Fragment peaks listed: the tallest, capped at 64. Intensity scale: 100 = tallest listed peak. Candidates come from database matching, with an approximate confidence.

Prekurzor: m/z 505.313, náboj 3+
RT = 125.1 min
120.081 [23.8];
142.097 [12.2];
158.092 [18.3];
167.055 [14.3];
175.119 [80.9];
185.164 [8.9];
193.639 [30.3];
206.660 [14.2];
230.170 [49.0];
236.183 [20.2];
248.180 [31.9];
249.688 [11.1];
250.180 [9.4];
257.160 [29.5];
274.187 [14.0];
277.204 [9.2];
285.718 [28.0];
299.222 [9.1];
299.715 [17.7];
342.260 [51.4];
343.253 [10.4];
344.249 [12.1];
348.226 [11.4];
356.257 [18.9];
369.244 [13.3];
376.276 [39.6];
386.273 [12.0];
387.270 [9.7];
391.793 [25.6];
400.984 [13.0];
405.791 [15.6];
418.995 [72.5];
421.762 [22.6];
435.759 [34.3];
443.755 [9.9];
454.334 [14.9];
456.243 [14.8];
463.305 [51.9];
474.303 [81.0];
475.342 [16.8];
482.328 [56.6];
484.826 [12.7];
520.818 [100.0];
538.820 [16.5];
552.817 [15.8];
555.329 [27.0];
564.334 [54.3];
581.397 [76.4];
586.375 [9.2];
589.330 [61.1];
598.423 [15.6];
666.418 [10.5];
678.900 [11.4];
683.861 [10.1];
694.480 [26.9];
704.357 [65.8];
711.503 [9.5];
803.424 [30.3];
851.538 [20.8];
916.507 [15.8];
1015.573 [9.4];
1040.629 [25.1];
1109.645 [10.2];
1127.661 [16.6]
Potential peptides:
#1 (tmt)-RIVLVDDSIVR, 0.99
Modifications: a TMT 6/10/11-plex tag on the N-terminus | Share of listed intensity explained: 61% | Backbone bonds with an ion: 10 of 10 | Protein's organism: Homo sapiens | Precursor neutral mass: 1512.917 Da
Peak labels:
b7^2: 520.818
y4: 474.303
y1: 175.119
b3-NH3: 581.397
y6: 704.357
y5: 589.330
b2-NH3: 482.328
b8^2: 564.334
b6^2: 463.305
intact tag: 230.170
y7: 803.424
b1^2: 193.639
y2-NH3: 257.160
b8-H2O^2: 555.329
b4-NH3: 694.480
b7: 1040.629
b4^2: 356.257
y1-NH3: 158.092
b3^2: 299.715
b8: 1127.661
y8: 916.507
b5^2: 405.791
b3: 598.423
y2: 274.187
b1: 386.273
b8-H2O: 1109.645
y3: 387.270
b4: 711.503
y9: 1015.573
b2^2: 250.180

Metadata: This sample is of Homo sapiens origin. Sample conditions: material: lung tissue; clinical group: never-smoker lung adenocarcinoma without EGFR or ALK alteration; extract: tryptic peptides, high-pH reversed-phase fraction, global proteome; fraction: 6. The peptides result from digestion with trypsin. The measurements used Q Exactive as the mass spectrometer and HCD for fragmentation.